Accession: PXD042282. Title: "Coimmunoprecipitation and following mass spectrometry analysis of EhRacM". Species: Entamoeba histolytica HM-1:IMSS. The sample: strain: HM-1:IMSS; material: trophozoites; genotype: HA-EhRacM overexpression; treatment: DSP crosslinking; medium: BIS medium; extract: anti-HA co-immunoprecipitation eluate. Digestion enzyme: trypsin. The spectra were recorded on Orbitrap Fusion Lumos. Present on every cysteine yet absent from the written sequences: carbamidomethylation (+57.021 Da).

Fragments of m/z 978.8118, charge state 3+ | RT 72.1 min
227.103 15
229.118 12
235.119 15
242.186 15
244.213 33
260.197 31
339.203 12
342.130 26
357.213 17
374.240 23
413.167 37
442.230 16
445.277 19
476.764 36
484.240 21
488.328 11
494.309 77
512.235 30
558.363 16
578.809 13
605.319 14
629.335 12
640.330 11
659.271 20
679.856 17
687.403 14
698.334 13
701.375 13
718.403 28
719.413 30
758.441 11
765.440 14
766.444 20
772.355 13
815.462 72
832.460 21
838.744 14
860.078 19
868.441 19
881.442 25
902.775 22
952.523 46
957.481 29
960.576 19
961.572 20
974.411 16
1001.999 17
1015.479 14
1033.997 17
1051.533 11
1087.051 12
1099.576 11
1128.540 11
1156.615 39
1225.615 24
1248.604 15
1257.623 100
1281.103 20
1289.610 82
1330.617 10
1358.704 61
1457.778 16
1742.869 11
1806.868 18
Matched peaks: 260.197 y2, 374.240 y3, 445.277 y4, 558.363 y5, 687.403 y6, 758.441 y7, 815.462 y8, 952.523 y9, 476.764 y9(2+), 1156.615 y11, 578.809 y11(2+), 629.335 y12(2+), 1358.704 y13, 679.856 y13(2+), 1457.778 y14, 1806.868 y17, 1033.997 y19(2+), 1289.610 y24(2+), 860.078 y24(3+), 902.775 y25(3+), 229.118 b2, 357.213 b3, 698.334 b6, 868.441 b8, 1015.479 b9, 1330.617 b12, 1281.103 b24(2+), 242.186 y2-H2O, 1742.869 y17-CH4SO, 1001.999 y19-CH4SO(2+), 339.203 b3-H2O, 957.481 precursor-CH4SO(3+), 227.103 PE internal, 342.130 PED internal, 413.167 PEDA internal, 512.235 PEDAV internal, 659.271 PEDAVM(+15.99) internal
Candidates, best first:
1. DIKPEDAVM(+15.99)LSDM(+15.99)VTTGFHGAELANIK (99%)
Molecular formula: C126H204N32O44S2
Calculated monoisotopic mass: 2933.4151 Da
Precursor mass error: -0.5 ppm
Intensity explained: 59%
From protein: NADP-dependent isopropanol dehydrogenase (ADH1, P35630)
Protein positions: 145-171
Organism: Entamoeba histolytica